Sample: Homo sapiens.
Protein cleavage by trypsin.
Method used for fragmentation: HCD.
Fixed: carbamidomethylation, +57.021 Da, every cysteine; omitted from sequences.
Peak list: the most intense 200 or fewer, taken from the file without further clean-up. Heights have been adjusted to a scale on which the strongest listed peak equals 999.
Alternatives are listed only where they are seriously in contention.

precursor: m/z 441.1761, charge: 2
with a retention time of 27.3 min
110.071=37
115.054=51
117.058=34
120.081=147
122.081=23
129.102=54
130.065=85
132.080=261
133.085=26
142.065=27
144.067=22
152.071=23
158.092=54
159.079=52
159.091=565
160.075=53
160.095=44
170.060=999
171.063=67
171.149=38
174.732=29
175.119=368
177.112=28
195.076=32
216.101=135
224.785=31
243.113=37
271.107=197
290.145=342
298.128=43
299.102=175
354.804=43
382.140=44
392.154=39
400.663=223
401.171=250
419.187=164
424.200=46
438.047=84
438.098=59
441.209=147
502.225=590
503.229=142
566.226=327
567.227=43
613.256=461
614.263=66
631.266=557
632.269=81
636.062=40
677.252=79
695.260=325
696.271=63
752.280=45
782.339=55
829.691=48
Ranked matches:
1. WEM[Oxidation]EDR 99%
PTMs: oxidation on M3
Elemental formula: C36H52N10O14S
Bonds covered: 5 of 5
Taxon: Homo sapiens
Order taken from the database: none
Fragment matches: y1-17 158.092 | immonium W 159.091 | immonium W isotope 160.095 | y1 175.119 | y2 290.145 | y3 419.187 | y4-64 502.225 | y4-64 isotope 503.229 | y4 566.226 | y4 isotope 567.227 | y5-64 631.266 | y5-64 isotope 632.269 | y5-18 677.252 | y5 695.260